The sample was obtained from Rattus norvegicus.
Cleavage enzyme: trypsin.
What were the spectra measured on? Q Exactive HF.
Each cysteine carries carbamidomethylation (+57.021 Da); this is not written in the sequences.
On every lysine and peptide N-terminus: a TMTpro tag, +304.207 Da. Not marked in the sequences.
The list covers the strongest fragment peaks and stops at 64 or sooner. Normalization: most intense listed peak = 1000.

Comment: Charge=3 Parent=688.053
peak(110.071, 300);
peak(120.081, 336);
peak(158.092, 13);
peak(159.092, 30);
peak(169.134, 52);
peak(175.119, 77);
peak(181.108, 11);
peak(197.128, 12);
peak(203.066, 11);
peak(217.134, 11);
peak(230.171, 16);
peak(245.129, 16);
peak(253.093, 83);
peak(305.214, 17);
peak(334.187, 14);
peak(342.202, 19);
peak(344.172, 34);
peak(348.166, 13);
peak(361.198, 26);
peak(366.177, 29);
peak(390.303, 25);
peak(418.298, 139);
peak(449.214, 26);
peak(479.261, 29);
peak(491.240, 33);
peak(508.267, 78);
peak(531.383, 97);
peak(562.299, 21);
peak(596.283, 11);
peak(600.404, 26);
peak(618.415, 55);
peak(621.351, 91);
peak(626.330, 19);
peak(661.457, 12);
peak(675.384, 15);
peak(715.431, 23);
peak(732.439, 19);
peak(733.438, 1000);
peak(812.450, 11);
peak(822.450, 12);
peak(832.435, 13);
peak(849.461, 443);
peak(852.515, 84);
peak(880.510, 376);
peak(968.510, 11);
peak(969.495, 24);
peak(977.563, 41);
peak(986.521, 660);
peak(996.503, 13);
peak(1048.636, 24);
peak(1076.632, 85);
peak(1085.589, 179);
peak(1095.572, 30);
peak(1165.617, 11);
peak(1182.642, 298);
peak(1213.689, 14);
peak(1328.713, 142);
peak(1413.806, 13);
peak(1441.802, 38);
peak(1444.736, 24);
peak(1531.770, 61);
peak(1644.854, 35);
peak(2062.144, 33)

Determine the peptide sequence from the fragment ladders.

Precursor (3+) at m/z 688.053: neutral mass 2061.137 Da.

y series (read from the C-terminus; start 19.018, water plus a proton):
y1 175.119: +156.101 = R
y2 361.198: +186.079 = W
y3 508.267: +147.069 = F
y4 621.351: +113.084 = L/I
y6 849.461: +228.110 = possibly D + L/I, or E + V, or M + P (order not shown)
y7 986.521: +137.060 = H
y8 1085.589: +99.068 = V
y9 1182.642: +97.053 = P
y11 1444.736: +262.094 = possibly D + F, or M + M (order not shown)
y12 1531.770: +87.034 = S
y13 1644.854: +113.084 = L/I
Mass difference, last y ion to MH+: 417.29 = L/I with the terminal +304.21

b series read N-terminus first; origin at a proton (1.007):
b1 418.298: +417.291 = L/I with the terminal +304.21
b2 531.383: +113.085 = L/I
b3 618.415: +87.032 = S
b4 733.438: +115.023 = D
b5 880.510: +147.072 = F
b6 977.563: +97.053 = P
b7 1076.632: +99.069 = V
b8 1213.689: +137.057 = H
b9 1328.713: +115.024 = D
b10 1441.802: +113.089 = L/I

With a calculated mass of 2061.137 Da, LLSDFPVHDLIFWR is the matched peptide. The ladders do not distinguish L from I.

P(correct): 99%
Explained peaks: 175.12 y1; 361.20 y2; 508.27 y3; 621.35 y4; 849.46 y6; 986.52 y7; 1085.59 y8; 1182.64 y9; 1444.74 y11; 1531.77 y12; 1644.85 y13; 418.30 b1; 531.38 b2; 618.42 b3; 733.44 b4; 880.51 b5; 977.56 b6; 1076.63 b7; 1213.69 b8; 1328.71 b9; 1441.80 b10; 158.09 y1-NH3; 344.17 y2-NH3; 491.24 y3-NH3; 832.44 y6-NH3; 968.51 y7-H2O; 969.50 y7-NH3; 1165.62 y9-NH3; 600.40 b3-H2O; 715.43 b4-H2O; 390.30 a1; 852.52 a5; 1048.64 a7; 1413.81 a10; 2062.14 parent; 169.13 internal-PV-CO; 197.13 internal-PV; 203.07 internal-SD; 217.13 internal-FP-CO; 245.13 internal-FP; 253.09 internal-HD; 334.19 internal-PVH; 342.20 internal-DLI; 366.18 internal-HDL; 449.21 internal-PVHD; 479.26 internal-HDLI; 562.30 internal-PVHDL; 675.38 internal-PVHDLI; 110.07 H immonium; 120.08 F immonium; 159.09 W immonium; 305.21 whole tag